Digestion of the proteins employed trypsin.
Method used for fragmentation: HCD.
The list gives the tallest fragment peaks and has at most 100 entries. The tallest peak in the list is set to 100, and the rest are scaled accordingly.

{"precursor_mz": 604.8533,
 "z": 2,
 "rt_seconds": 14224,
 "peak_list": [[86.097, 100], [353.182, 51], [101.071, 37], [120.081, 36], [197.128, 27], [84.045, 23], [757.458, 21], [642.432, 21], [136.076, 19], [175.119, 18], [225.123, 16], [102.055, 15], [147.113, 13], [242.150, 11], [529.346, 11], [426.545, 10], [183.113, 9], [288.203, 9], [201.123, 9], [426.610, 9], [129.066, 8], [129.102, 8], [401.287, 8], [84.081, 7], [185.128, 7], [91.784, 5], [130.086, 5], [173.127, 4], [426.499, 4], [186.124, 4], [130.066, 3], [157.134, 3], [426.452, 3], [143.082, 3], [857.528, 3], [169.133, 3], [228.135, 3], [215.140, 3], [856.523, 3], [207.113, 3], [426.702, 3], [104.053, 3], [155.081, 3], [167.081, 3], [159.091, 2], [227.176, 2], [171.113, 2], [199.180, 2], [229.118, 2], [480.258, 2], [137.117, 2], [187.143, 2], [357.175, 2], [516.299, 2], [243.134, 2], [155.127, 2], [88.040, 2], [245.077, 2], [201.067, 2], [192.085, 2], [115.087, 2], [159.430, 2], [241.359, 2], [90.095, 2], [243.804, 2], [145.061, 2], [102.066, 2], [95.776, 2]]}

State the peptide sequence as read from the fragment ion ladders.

The precursor at m/z 604.8533 with charge 2+ has a neutral mass of 1207.692 Da.

y series, read from the C-terminus, starting from water plus a proton (19.018):
y1 175.119: +156.101 = R
y2 288.203: +113.084 = L/I
y3 401.287: +113.084 = L/I
y4 529.346: +128.059 = Q
y5 642.432: +113.086 = L/I
y6 757.458: +115.026 = D
y7 856.523: +99.065 = V
Step from the final y ion to the whole peptide (MH+): 352.18 = an unresolved gap

b series, read from the N-terminus, beginning at a proton (1.007):
b ion 225.123: +224.116 = an unresolved gap
b ion 353.182: +128.059 = Q

That gives <224.116>QVDLQLLR; these steps do not settle the rest. L is written for L/I.

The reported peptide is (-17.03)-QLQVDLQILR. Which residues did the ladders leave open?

The gap of 224.116 is (-17.03)-QL, calculated 224.116.
Peptide mass: 1207.692 Da (calculated).

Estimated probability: 0.99
Annotated peaks: a1 84.05; imm(L/I) 86.10; imm(D) 88.04; imm(Q) 101.07; y1 175.12; a2 197.13; int. IL-CO 199.18; int. DL-CO 201.12; b2-H2O 207.11; b2 225.12; int. IL 227.18; int. QV 228.14; int. DL 229.12; int. LQ 242.15; y2 288.20; b3 353.18; int. DLQ 357.18; y3 401.29; y4 529.35; y5 642.43; y6 757.46; y7 856.52; y7 isotope 857.53